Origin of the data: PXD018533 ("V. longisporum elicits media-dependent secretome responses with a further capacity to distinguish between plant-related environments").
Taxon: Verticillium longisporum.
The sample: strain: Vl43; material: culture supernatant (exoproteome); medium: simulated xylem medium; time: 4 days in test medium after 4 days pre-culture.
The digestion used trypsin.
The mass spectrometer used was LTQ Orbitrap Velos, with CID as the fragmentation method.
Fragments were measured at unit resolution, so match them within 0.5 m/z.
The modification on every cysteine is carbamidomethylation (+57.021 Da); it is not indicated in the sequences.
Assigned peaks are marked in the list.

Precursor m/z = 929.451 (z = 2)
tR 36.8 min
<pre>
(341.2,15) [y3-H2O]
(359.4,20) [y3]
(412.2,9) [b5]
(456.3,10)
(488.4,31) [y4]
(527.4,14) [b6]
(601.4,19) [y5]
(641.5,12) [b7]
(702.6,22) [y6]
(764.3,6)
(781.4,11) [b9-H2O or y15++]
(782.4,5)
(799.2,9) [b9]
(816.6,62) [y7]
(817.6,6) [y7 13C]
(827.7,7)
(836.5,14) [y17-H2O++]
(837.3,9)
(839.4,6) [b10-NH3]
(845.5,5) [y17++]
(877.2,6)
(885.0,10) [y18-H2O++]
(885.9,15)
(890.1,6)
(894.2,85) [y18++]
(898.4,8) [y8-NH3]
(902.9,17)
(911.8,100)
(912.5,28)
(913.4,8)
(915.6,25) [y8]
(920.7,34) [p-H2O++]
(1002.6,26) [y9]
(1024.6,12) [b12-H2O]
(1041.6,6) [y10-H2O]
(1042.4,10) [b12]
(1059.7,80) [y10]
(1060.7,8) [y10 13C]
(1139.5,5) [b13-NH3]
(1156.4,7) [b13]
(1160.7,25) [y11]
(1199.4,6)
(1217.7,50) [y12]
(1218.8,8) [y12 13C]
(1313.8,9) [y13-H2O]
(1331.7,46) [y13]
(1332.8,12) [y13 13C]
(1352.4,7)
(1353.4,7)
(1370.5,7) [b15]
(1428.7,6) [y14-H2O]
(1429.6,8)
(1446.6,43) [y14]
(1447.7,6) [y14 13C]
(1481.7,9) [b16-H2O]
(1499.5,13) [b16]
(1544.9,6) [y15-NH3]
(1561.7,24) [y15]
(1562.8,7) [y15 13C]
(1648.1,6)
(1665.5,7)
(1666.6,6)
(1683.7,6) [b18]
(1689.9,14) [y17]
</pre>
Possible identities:
* APGADDNGTGSVNTLEALR | 0.99
Formula: C75H124N24O31; Calculated monoisotopic mass: 1856.8864 Da; Backbone bonds with an ion: 16 of 18; Order not shown by the fragments: G3-A4, A17-L18